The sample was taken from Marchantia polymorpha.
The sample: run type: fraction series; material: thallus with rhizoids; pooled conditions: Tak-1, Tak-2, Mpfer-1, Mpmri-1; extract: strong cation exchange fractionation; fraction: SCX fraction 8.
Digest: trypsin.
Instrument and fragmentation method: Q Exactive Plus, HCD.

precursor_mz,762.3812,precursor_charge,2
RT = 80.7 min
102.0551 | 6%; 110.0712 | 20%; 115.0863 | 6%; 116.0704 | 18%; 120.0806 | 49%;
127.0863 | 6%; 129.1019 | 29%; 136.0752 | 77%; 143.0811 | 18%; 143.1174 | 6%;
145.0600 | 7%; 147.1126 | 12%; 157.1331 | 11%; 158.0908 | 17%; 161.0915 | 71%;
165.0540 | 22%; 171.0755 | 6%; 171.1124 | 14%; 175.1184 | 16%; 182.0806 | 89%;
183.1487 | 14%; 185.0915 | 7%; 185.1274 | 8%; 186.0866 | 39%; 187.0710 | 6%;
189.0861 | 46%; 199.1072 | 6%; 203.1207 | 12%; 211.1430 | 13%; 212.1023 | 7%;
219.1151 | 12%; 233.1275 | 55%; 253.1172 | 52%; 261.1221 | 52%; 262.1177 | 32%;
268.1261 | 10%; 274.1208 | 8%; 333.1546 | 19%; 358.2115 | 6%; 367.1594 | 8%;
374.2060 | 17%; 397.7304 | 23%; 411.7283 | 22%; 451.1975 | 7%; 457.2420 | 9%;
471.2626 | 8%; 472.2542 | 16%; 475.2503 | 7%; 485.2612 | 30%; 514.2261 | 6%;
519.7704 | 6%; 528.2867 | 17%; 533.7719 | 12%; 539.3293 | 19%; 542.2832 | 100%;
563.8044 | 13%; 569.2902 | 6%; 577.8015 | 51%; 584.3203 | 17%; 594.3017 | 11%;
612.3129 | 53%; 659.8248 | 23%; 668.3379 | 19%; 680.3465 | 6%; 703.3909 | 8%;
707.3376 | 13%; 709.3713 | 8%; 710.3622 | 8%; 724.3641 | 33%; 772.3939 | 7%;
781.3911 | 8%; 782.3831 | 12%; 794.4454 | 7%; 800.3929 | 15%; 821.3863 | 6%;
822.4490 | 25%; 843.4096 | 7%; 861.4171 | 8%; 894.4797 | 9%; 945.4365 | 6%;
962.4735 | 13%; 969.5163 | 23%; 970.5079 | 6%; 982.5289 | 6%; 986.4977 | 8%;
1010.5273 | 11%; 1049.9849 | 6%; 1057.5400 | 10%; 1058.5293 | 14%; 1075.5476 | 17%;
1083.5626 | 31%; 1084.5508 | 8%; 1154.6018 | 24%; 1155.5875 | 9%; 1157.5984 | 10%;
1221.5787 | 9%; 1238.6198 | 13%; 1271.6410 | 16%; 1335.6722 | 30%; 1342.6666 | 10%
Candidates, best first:
  TSPYLTHPIFNAY | 99%
Elemental formula: C73H102N16O20; Error: +1.5 ppm; Explained intensity: 45%; Cleavages seen: 10 of 12; Order taken from the database: T1-S2, P8-I9
Fragment matches: y(1) (182.0806), y(2) (253.1172), y(3) (367.1594), y(4) (514.2261), y(6) (724.3641), y(7) (861.4171), y(8) (962.4735), y(9) (1075.5476), y(10) (1238.6198), y(11) (1335.6722), y(11)^2 (668.3379), b(2) (189.0861), b(7) (800.3929), b(9) (1010.5273), b(10) (1157.5984), b(11) (1271.6410), b(12) (1342.6666), y(6)-17 (707.3376), y(8)-17 (945.4365), y(9)-18 (1057.5400), y(9)-17 (1058.5293), y(10)-17 (1221.5787), y(11)-17^2 (659.8248), b(2)-18 (171.0755), b(3)-18 (268.1261), b(7)-18 (782.3831), a(2) (161.0915), a(7) (772.3939), a(9) (982.5289), FNA internal (333.1546), PIF internal (358.2115), PYL internal (374.2060), PIFN internal (472.2542), PYLT internal (475.2503), PYLTH internal (612.3129), H immonium (110.0712), F immonium (120.0806), Y immonium (136.0752)